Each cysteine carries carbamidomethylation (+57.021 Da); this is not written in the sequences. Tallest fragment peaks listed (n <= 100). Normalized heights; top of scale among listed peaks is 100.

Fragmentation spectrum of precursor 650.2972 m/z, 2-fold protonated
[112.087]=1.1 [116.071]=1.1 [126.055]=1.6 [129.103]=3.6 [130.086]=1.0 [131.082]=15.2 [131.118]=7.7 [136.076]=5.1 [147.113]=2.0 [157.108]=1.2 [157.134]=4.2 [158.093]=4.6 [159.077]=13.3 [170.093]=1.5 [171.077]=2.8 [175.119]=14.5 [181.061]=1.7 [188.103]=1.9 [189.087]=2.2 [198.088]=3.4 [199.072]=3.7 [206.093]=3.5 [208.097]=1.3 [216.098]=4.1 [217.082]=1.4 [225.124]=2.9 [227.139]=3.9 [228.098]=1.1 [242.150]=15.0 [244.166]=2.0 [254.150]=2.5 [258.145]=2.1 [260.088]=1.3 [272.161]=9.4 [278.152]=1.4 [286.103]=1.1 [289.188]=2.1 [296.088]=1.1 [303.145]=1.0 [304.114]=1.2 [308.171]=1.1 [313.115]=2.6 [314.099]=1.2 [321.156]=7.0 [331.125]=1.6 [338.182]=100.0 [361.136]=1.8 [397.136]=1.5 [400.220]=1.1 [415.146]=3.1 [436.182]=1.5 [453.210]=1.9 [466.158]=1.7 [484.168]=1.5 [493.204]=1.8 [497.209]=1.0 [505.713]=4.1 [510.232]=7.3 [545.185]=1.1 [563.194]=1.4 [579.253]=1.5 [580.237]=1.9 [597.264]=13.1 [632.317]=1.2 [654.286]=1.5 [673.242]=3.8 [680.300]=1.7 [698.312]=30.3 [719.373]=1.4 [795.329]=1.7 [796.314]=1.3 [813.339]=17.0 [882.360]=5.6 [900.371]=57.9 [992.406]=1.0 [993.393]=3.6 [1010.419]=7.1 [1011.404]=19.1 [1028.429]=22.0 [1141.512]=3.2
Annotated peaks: 175.119 y1 +R, 338.182 y2 +Y, 453.210 y3 +D, 510.232 y4 +G, 597.264 y5 +S, 698.312 y6 +T, 813.339 y7 +D, 900.371 y8 +S, 1028.429 y9 +Q, 1141.512 y10 +I, 159.077 b2 +SA, 272.161 b3 +I, 400.220 b4 +Q, 157.108 y1-18, 158.093 y1-17, 321.156 y2-17, 436.182 y3-17, 493.204 y4-17, 579.253 y5-18, 580.237 y5-17, 680.300 y6-18, 795.329 y7-18, 796.314 y7-17, 882.360 y8-18, 1010.419 y9-18, 1011.404 y9-17, 505.713 y9-18^2, 254.150 b3-18, 131.082 a2, 244.166 a3, 171.077 int. TS-18, 188.103 int. QS-28, 189.087 int. TS, 198.088 int. QS-18, 199.072 int. DT-18, 216.098 int. QS, 217.082 int. DT, 242.150 int. IQ, 260.088 int. SGD, 286.103 int. SDT-18, 304.114 int. SDT, 313.115 int. QSD-18, 331.125 int. QSD, 361.136 int. DTSG, 112.087 imm. R-17, 136.076 imm. Y
Likeliest peptide: SAIQSDTSGDYR
Certainty: 99%
Bond coverage: 10 of 11
Source protein: Annexin A3 (Anxa3, O35639)
Position in protein: 301-312
Protein's organism: Mus musculus
Measured neutral mass: 1298.580 Da
Termini: one end was not made by the enzyme

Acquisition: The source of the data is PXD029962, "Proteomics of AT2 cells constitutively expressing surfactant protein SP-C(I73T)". Sample organism: Mus musculus. Digestion was done with trypsin. The instrument in this experiment was Q Exactive HF; ions were fragmented by HCD.